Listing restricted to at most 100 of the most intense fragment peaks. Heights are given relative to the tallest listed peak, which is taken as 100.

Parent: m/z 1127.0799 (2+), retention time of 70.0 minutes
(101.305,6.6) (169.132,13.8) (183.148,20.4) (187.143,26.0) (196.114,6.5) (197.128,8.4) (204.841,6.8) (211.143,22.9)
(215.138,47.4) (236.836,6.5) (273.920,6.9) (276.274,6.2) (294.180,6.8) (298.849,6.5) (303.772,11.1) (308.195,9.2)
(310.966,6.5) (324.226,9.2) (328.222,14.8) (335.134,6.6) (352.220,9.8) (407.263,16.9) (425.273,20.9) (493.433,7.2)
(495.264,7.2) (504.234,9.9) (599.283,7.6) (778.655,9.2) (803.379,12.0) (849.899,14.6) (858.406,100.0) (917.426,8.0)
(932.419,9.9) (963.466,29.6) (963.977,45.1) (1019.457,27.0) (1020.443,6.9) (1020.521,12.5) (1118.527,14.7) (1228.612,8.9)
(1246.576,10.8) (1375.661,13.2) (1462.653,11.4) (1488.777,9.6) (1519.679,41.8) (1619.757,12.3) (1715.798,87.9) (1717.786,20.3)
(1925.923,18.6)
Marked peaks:
504.234	y4
803.379	y7 +AVE
932.419	y8 +E
1019.457	y9 +S
1118.527	y10 +V
1246.576	y11 +Q
1462.653	y13 +SE
1519.679	y14 +G
1715.798	y16 +PV
858.406	y16²⁺
1925.923	y18 +PL
963.466	y18²⁺
215.138	b2 +TL
328.222	b3 +L
425.273	b4 +P
849.899	y16-NH3²⁺
197.128	b2-H2O
407.263	b4-H2O
187.143	a2
183.148	LP-CO internal
211.143	LP internal
308.195	PLP internal
324.226	LLP internal
Peptide: TLLPLPVGSEQVSEAVEAEER
ID confidence: 0.99
Mods: none
Molecular formula: C97H161N25O36
Calculated monoisotopic mass: 2252.1536 Da
Bonds covered: 12 of 20
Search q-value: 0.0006

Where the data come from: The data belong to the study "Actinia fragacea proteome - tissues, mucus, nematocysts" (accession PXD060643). Sampled organism(s): Actinia fragacea. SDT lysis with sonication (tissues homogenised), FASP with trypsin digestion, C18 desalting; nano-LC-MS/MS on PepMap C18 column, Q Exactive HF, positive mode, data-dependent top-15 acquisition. The sample: extract: SDT buffer protein extract, trypsin digest. Protease: trypsin. The spectra were recorded on Q Exactive HF.